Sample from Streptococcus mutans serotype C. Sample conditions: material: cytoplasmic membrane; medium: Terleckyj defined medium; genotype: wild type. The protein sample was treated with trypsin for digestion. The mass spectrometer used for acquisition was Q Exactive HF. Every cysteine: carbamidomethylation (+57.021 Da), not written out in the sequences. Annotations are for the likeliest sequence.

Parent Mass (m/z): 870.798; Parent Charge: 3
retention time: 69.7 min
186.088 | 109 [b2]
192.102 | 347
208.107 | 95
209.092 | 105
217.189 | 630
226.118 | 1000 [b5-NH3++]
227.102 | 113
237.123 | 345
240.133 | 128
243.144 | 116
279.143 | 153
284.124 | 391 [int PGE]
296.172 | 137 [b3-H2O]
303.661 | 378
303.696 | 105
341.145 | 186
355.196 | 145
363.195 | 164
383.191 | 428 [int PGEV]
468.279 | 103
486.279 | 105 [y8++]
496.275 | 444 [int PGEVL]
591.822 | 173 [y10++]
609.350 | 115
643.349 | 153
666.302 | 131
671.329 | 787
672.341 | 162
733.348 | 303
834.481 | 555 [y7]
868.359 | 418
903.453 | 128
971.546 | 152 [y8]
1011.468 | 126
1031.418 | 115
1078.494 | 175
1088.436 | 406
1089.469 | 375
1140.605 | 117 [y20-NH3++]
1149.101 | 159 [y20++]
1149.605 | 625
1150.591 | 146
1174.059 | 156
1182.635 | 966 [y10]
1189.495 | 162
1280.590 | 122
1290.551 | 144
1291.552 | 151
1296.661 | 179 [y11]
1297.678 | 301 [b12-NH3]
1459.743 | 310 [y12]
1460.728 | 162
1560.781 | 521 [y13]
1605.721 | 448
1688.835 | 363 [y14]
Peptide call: ANKPGEVLIQTYNPNHYAIQLAR [90%]
PTMs: none; Calculated monoisotopic mass: 2609.3714 Da; Backbone bonds with an ion: 9 of 22; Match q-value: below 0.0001; Protein match: Replication restart protein PriA (priA, A0AAX1JZV9); Position in protein: 652-674; Taxon: Streptococcus mutans; Precursor neutral mass: 2609.372 Da; Order not shown by the fragments: A1-N2, P4-I9, P14-N15, Y17-R23